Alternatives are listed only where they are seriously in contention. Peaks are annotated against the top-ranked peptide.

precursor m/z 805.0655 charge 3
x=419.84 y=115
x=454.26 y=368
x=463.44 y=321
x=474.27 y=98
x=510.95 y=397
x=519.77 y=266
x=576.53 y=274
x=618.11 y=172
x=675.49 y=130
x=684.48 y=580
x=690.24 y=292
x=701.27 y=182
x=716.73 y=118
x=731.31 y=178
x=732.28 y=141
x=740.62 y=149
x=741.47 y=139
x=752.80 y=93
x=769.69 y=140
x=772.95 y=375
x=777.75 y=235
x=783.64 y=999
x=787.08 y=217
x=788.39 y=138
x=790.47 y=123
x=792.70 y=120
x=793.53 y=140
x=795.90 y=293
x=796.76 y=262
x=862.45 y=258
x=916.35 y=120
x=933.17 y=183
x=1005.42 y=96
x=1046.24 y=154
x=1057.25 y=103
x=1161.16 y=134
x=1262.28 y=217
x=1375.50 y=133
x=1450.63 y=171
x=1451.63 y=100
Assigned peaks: b5++ (419.84); b6-H2O++ (454.26); b6++ (463.44); b7++ (519.77); b10++ (684.48); y6+ (690.24); b4+ (701.27); b11++ (740.62); y7-H2O+ (787.08); y14++ (788.39); b12-H2O++ (795.90); b13++ (862.45); y8+ (933.17); b16++ (1005.42); y9+ (1046.24); y10+ (1161.16); y11+ (1262.28); y12+ (1375.50)
Suggested sequence: [+229.1629]-EDVQHSIITDLQN[+0.9840]GNDQTR
How sure: 0.90
Mods: a TMT 6/10/11-plex tag on the N-terminus and deamidation on N13
Molecular formula: C96[13C]4H162N29[15N]O39
Precursor error: +1.1 ppm
Explained intensity: 47%
Cleavages seen: 10 of 18
Protein: DNA polymerase delta catalytic subunit (POLD1, P28340)
Position in protein: 487-505
Protein's organism: Homo sapiens
Observed mass: 2412.175 Da

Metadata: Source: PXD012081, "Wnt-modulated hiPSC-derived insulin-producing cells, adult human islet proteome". Sample from Homo sapiens. Recorded for this sample: run type: fraction series; material: hiPSC-derived pancreatic endocrine cells and adult pancreatic islets (mixed in TMT pool); extract: basic pH reversed-phase peptide fraction. Cleavage enzyme: trypsin. Note that the data were acquired on Orbitrap Fusion with CID fragmentation. Fragment masses are of low resolution, good to about 0.5 m/z.